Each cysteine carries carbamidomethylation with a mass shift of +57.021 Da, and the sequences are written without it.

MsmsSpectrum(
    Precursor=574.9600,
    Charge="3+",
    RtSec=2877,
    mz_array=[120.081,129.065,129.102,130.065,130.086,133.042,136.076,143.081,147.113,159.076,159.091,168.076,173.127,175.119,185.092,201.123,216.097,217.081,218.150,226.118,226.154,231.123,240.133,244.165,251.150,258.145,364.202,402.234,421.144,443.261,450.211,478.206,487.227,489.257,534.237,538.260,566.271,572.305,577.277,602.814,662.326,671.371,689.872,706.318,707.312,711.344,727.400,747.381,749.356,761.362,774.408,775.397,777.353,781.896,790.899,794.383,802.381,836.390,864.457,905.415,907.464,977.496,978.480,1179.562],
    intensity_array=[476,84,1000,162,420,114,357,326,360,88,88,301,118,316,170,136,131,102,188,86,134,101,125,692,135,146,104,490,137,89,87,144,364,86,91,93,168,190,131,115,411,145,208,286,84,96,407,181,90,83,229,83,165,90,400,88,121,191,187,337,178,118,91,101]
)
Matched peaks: 147.113 is y1, 218.150 is y2, 402.234 is y4, 727.400 is y7, 364.202 is y7++, 864.457 is y8, 689.872 is y13++, 747.381 is y14++, 790.899 is y15++, 143.081 is b1, 129.102 is y1-H2O, 130.086 is y1-NH3, 201.123 is y2-NH3, 781.896 is y15-H2O++, 538.260 is b10-H2O++, 240.133 is internal-GSL-H2O, 258.145 is internal-GSL
ID: [Carbamyl]-VSDGSLEKHPEVPSAK, 0.99
Modifications: carbamylation on the N-terminus
Chemical formula: C73H119N21O27
Calculated monoisotopic mass: 1721.8584 Da
Protein: Versican core protein (VCAN, P13611)
Location: 2460-2475
Species: Homo sapiens
Observed mass: 1721.858 Da
Order not fixed by the main ion series: G4-K8, P10-V12, P13-S14

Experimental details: The biological source of the sample is Homo sapiens. Sample conditions: material: saphenous vein tissue; clinical group: normal saphenous vein; extract: 4 M guanidine hydrochloride extract. Frag. method: HCD.